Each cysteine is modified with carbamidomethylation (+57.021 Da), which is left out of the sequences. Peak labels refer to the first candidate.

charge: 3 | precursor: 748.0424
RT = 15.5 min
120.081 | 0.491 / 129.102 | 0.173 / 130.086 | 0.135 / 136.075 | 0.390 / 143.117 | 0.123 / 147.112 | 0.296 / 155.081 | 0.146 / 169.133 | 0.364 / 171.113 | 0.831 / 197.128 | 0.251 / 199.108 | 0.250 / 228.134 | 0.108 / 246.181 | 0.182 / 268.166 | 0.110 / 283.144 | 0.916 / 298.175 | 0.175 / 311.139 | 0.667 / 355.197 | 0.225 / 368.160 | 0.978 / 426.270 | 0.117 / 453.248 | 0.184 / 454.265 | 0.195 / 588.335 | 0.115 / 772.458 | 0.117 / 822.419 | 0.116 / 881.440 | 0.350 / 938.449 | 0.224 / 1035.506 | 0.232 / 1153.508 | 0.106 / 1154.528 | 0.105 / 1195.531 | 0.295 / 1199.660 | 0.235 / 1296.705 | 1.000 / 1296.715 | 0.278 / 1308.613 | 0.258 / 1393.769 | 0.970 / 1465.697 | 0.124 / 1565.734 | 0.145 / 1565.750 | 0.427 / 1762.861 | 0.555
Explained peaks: imm(F) 120.081, y1-18 129.102, y1-17 130.086, imm(Y) 136.075, internal GI-28 143.117, y1 147.112, internal PV-28 169.133, internal GI 171.113, internal PV 197.128, internal GIP 268.166, a2 283.144, internal PVT 298.175, b2 311.139, internal PVTG 355.197, b3 368.160, internal PVTGV 454.265, y6 822.419, y15^2 881.440, y9 1195.531, y10 1308.613, y13 1565.750
Best match: FYGIPVTGVLDEETKEWMK
Match probability: 0.90
Lower-ranked matches: n/a
Modified residues: none | Chemical formula: C104H156N22O31S | Calculated monoisotopic mass: 2241.1028 Da | Mass error: +1.2 ppm | Matched intensity: 60% | Bond coverage: 8 of 18 | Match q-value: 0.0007 | Precursor neutral mass: 2241.105 Da | Order taken from the database: F1-Y2, P5-V6, T7-V9, D11-E13, T14-M18

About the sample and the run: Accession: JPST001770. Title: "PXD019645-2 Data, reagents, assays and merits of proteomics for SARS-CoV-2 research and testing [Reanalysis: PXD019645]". Proteins were cut into peptides with trypsin. Instrument for these spectra: Orbitrap Fusion Lumos.